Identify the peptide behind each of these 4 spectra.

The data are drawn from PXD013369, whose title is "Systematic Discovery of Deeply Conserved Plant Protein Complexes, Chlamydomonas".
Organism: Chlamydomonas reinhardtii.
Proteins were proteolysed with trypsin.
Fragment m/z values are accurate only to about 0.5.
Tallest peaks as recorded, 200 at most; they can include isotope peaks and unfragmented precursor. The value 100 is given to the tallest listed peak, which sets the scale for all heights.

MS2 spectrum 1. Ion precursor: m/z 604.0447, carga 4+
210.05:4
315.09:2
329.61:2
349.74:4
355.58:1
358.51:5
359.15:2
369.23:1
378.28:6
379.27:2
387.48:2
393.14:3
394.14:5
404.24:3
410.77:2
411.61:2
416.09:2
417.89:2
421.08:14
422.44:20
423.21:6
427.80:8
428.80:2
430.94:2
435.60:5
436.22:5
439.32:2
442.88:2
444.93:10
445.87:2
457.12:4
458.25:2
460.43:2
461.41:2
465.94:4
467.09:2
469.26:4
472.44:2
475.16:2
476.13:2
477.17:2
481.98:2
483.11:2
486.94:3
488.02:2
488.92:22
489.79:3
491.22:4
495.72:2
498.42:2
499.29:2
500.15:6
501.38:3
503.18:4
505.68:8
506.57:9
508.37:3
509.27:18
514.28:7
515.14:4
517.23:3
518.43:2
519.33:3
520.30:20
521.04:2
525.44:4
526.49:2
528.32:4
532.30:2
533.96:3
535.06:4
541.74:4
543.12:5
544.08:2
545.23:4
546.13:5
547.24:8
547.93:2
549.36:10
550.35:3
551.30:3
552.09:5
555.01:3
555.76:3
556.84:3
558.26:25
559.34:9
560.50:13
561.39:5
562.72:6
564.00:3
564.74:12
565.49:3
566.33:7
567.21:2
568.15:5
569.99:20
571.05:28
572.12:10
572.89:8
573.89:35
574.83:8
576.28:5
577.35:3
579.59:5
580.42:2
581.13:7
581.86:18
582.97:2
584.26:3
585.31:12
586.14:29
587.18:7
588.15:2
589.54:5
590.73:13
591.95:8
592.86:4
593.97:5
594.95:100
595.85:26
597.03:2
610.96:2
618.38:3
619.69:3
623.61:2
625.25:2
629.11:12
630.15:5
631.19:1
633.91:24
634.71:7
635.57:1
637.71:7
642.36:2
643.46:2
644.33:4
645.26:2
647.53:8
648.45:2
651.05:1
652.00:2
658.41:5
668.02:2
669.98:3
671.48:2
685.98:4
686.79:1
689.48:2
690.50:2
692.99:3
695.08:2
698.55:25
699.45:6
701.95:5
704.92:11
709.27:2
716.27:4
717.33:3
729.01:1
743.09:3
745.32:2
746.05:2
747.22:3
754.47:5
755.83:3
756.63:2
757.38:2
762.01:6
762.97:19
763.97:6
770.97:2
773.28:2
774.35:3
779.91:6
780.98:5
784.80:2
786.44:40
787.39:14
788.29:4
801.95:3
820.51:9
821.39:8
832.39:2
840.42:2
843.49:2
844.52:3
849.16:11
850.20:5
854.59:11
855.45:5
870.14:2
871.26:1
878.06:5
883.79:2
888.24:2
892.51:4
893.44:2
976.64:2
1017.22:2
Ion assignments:
* 658.41 = y5
* 854.59 = y7
* 569.99 = y9^2
* 698.55 = y11^2
* 762.97 = y12^2
* 820.51 = y13^2
* 849.16 = y14^2
* 457.12 = b5
* 514.28 = b6
* 716.27 = b8
* 773.28 = b9
* 444.93 = b10^2
* 573.89 = b12^2
* 564.74 = b12-H2O^2
* 509.27 = b11^2 or y12^3
* 633.91 = y16^3 or y10^2
* 717.33 = b8 isotope
* 855.45 = y7 isotope
Best match: RAGGDGDSGDEEQQRPVIEQIR via the M+1 peak
Confidence: very strong
Elemental formula: C96H158N34O39 | Order taken from the database: R1-D5, D7-S8, Q14-R15, P16-V17, I18-R22

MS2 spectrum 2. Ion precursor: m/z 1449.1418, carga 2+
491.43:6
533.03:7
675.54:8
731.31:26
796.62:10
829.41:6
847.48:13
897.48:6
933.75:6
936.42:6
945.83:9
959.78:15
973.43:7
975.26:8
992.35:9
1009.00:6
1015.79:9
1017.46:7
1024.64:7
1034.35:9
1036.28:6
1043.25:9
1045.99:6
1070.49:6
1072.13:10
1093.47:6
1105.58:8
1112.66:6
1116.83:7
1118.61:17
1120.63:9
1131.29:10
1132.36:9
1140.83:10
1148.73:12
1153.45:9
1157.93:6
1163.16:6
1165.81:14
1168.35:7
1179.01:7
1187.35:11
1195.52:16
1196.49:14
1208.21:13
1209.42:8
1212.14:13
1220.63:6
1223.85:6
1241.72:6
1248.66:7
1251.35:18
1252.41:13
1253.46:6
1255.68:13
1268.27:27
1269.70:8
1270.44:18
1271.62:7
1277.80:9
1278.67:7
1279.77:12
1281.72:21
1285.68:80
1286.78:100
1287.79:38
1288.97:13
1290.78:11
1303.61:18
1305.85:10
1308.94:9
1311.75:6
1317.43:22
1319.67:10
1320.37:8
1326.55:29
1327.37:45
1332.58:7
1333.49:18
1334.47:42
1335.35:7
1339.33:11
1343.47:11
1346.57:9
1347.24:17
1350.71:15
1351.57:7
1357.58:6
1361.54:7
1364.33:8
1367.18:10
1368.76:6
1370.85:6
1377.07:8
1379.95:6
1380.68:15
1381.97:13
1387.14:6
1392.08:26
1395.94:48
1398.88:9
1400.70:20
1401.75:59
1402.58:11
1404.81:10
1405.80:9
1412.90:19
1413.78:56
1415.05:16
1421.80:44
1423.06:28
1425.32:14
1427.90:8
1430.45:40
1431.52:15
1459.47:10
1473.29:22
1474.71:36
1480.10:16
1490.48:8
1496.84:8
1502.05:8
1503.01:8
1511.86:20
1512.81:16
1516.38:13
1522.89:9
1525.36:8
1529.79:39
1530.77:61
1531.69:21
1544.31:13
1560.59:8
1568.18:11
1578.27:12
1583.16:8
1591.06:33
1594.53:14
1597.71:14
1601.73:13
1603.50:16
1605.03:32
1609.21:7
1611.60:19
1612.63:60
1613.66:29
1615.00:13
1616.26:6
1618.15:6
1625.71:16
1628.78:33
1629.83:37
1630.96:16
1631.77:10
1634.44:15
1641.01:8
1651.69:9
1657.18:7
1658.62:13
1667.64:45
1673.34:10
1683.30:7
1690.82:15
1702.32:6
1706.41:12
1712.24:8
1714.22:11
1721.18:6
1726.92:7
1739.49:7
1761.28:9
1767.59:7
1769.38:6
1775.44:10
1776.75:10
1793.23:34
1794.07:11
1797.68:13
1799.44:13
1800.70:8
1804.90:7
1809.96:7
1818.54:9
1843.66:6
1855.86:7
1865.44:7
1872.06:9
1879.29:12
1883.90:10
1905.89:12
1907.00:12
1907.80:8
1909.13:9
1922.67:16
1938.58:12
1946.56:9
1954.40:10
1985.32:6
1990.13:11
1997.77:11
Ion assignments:
* 731.31 = y7
* 1285.68 = y12
* 1400.70 = y13
* 1529.79 = y14
* 1628.78 = y15
* 1905.89 = y17
* 1105.58 = b8
* 1611.60 = b12
* 829.41 = y8-NH3
* 973.43 = b7-H2O
* 1251.35 = b9-NH3
* 1594.53 = b12-NH3
* 1252.41 = b9-NH3 isotope
* 1629.83 = y15 isotope
* 1907.00 = y17 isotope
Best match: WFTDYDYNYVEDPNDLDAGIAFPR via the M+1 peak
Confidence: strong
Elemental formula: C134H178N30O43 | Order taken from the database: W1-Y7, P13-D17, A18-R24

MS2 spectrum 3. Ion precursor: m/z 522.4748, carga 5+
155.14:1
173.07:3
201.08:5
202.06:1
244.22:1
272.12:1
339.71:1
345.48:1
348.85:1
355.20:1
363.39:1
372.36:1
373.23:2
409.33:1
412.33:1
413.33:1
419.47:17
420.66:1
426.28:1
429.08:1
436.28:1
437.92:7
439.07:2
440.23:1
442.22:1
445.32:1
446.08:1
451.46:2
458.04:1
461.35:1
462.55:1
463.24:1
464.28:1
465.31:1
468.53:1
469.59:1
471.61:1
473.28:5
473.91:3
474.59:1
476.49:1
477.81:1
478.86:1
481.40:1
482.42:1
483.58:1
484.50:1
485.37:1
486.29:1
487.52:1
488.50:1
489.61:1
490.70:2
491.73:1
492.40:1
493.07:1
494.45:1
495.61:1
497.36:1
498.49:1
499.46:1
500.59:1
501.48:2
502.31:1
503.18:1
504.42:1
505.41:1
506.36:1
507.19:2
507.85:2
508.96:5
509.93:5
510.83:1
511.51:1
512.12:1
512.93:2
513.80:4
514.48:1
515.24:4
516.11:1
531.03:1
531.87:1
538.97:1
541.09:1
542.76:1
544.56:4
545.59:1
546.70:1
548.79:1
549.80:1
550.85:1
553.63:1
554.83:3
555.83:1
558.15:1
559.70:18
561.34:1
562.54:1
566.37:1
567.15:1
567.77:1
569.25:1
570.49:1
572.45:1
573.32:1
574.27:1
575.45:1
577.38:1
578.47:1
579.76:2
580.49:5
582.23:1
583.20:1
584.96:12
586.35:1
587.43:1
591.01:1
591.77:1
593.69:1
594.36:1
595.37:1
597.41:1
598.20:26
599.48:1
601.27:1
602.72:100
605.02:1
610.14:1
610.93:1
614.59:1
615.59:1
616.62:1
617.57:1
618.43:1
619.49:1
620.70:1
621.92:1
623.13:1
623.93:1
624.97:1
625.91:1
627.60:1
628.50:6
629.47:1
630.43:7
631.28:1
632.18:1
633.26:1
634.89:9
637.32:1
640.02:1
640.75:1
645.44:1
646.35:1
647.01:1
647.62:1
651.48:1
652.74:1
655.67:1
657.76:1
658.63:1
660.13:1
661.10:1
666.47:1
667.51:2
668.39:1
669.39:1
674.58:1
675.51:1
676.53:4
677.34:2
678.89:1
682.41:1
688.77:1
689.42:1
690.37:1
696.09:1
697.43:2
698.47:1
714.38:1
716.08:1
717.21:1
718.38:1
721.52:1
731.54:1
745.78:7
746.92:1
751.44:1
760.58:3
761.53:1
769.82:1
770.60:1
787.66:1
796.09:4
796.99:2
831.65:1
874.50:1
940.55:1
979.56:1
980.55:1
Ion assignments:
* 437.92 = y9^2
* 473.28 = y10^2
* 508.96 = y11^2
* 544.56 = y12^2
* 579.76 = y13^2
* 628.50 = y14^2
* 419.47 = y14^3
* 513.80 = y17^3
* 201.08 = b2
* 676.53 = b14^2
* 796.09 = b17^2
* 173.07 = a2
Best match: AEATPAKAEAKPSVPAAAAGGADSDKPK via the M+2 peak
Confidence: very strong
Elemental formula: C111H184N32O40 | Order taken from the database: A1-E2, A3-K11, P12-V14, G20-K28

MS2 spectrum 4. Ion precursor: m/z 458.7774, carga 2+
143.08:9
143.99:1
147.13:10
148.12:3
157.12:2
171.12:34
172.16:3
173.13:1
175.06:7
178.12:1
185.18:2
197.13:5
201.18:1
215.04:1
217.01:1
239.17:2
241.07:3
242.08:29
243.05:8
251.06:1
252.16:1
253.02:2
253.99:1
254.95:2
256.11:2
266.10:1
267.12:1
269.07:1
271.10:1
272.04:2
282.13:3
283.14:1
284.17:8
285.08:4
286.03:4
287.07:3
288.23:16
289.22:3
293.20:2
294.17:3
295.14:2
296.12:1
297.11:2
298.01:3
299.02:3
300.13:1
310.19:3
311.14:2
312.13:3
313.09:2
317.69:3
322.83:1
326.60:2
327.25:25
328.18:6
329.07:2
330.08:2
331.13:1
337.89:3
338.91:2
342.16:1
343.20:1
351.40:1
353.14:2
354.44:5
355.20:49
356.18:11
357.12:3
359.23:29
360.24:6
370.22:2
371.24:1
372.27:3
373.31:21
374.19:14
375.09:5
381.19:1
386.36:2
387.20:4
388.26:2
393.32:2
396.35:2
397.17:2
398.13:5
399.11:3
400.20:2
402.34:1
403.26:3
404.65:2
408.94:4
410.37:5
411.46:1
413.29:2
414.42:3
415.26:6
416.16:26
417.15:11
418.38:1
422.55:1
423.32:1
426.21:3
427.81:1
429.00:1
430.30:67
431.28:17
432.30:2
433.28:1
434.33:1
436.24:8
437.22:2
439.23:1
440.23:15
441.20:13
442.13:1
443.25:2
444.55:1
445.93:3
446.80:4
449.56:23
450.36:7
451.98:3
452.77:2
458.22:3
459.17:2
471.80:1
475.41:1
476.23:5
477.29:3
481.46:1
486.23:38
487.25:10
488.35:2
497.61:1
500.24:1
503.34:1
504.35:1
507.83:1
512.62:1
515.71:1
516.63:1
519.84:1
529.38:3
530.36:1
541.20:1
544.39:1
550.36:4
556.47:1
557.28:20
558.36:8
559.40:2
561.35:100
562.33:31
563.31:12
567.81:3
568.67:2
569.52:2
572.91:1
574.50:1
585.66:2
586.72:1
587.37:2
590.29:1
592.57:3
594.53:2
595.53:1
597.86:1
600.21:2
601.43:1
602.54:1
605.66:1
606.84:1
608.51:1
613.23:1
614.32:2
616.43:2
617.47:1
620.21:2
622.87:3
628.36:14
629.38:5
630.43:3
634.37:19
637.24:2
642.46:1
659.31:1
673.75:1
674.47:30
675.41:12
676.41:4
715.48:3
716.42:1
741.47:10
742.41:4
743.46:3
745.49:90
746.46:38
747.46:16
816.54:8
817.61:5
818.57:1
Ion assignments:
* 175.06 = y1
* 288.23 = y2
* 359.23 = y3
* 430.30 = y4
* 561.35 = y5
* 674.47 = y6
* 745.49 = y7
* 373.31 = y7^2
* 816.54 = y8
* 171.12 = b2
* 242.08 = b3
* 355.20 = b4
* 486.23 = b5
* 557.28 = b6
* 628.36 = b7
* 741.47 = b8
* 413.29 = y4-NH3
* 143.08 = a2
* 327.25 = a4
* 449.56 = parent-H2O^2
* 356.18 = b4 isotope
* 360.24 = y3 isotope
* 431.28 = y4 isotope
* 487.25 = b5 isotope
* 558.36 = b6 isotope
* 562.33 = y5 isotope
* 629.38 = b7 isotope
* 675.41 = y6 isotope
* 742.41 = b8 isotope
* 746.46 = y7 isotope
* 817.61 = y8 isotope
Best match: VAALMAALR via the M+1 peak
Confidence: very strong
Elemental formula: C40H74N12O10S | Order taken from the database: none